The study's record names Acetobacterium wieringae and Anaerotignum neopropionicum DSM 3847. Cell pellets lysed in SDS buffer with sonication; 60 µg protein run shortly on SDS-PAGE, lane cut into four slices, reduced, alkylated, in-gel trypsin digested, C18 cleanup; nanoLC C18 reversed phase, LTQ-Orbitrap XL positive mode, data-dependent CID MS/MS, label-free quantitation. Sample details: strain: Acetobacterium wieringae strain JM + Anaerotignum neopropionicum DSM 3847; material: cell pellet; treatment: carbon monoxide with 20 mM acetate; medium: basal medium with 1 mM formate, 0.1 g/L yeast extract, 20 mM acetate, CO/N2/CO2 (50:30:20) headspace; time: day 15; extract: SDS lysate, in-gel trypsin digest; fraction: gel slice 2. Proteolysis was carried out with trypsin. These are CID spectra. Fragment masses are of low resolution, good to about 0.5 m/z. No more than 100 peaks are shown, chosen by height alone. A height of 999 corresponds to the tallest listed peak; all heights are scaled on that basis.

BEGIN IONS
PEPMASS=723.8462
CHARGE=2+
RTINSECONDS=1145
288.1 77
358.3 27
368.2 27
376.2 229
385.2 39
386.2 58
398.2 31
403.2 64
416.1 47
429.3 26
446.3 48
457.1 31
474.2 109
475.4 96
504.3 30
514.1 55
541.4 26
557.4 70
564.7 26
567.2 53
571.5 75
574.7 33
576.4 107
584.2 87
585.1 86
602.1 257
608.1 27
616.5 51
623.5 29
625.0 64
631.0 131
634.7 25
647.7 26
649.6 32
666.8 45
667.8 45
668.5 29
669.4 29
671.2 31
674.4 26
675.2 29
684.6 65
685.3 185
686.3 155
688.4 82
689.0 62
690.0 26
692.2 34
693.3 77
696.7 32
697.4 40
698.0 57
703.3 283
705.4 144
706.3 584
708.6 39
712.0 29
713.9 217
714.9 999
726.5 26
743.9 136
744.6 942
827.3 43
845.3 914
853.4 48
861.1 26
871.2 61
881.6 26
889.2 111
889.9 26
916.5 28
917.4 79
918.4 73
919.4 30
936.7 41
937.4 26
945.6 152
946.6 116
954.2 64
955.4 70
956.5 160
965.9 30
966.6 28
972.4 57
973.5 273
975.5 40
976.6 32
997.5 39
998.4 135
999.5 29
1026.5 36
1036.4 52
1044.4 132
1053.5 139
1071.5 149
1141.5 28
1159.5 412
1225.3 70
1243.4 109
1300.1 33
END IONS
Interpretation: WTDAQTPATVGDGK
ID confidence: 99%
Other possibilities: none
Modified residues: none; Monoisotopic mass: 1445.6787 Da; Mass error: -0.6 ppm; Intensity explained: 57%; Bond coverage: 10 of 13; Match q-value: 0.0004
Peaks accounted for: b2 at 288.1, y4 at 376.2, b3-H2O at 385.2, b3 at 403.2, b4 at 474.2, y6 at 576.4, b5-H2O at 584.2, b5 at 602.1, y13²⁺ at 631.0, a6 at 675.2, b6-H2O at 685.3, b6 at 703.3, p-H2O²⁺ at 714.9, y8 at 744.6, y9 at 845.3, b8-H2O at 853.4, b8 at 871.2, y10-NH3 at 956.5, b9 at 972.4, y10 at 973.5, y11-H2O at 1026.5, y11 at 1044.4, b10-H2O at 1053.5, b10 at 1071.5, y12-H2O at 1141.5, y12 at 1159.5, b12 at 1243.4